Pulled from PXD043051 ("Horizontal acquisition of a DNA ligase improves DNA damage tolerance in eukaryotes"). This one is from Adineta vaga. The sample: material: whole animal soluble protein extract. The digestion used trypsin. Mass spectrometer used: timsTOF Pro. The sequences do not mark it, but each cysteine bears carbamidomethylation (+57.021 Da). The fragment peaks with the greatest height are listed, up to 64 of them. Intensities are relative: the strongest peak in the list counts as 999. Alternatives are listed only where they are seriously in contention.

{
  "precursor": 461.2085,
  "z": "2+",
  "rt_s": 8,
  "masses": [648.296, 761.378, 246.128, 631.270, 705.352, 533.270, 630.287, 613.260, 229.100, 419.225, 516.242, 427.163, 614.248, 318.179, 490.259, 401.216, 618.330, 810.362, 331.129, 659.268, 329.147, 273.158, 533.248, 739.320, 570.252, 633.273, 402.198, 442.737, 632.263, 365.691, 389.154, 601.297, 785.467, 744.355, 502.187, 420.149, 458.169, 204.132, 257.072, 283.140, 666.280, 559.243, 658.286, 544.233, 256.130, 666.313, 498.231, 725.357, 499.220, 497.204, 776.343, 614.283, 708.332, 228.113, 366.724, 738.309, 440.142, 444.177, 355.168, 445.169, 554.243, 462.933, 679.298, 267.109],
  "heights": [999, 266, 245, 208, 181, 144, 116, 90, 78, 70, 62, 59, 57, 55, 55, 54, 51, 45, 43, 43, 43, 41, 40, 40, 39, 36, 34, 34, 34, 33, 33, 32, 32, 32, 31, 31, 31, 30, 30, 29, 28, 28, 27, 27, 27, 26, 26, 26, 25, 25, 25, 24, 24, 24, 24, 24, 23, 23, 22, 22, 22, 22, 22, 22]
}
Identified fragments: 204.132 is y2 +GK; 318.179 is y3 +N; 419.225 is y4 +T; 533.270 is y5 +N; 648.296 is y6 +D; 761.378 is y7 +I; 389.154 is b3 +CID; 401.216 is y4-H2O; 402.198 is y4-NH3; 516.242 is y5-NH3; 630.287 is y6-H2O; 631.270 is y6-NH3; 744.355 is y7-NH3; 246.128 is a2; 445.169 is int DNTN
Interpretation: CIDNTNGK
ID confidence: high
Other possibilities: -
Modifications: only the fixed ones
Formula: C35H60N12O15S
Theoretical neutral mass: 920.4022 Da
Precursor mass error: +0.3 ppm
Explained intensity: 57%
Backbone bonds with an ion: 6 of 7
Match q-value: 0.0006
Neutral mass: 920.402 Da
Stretches of unproven order: G7-K8